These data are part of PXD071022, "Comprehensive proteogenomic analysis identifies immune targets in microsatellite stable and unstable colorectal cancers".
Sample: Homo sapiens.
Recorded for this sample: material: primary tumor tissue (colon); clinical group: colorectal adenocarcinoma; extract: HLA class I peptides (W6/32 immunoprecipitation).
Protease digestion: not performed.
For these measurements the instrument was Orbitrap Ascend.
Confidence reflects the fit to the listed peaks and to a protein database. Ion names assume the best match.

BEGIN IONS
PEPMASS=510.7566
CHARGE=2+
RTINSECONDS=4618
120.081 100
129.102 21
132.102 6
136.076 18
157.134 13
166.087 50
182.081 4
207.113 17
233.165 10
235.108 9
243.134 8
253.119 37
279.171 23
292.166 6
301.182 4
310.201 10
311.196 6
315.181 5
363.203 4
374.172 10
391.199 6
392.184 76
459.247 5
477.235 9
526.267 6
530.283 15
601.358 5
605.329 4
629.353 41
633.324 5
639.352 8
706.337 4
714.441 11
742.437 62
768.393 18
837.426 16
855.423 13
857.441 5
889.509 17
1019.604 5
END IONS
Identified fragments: y1 (166.09) | y2 (253.12) | y7 (857.44) | b2 (292.17) | b3 (363.20) | b4 (526.27) | b5 (639.35) | b6 (768.39) | b7 (855.42) | y2-H2O (235.11) | y4-H2O (477.24) | internal LE (243.13) | imm F (120.08) | imm Y (136.08)
Sequences that fit:
* YKAYLESF | 99%
Molecular formula: C50H69N9O14 | Calculated mass: 1019.4964 Da | Precursor error: +2.2 ppm | Matched intensity: 42% | Bond coverage: 7 of 7 | From protein: V-type proton ATPase subunit d 1 (ATP6V0D1, P61421) | Organism: Homo sapiens | Measured neutral mass: 1019.499 Da | Order not fixed by the main ion series: none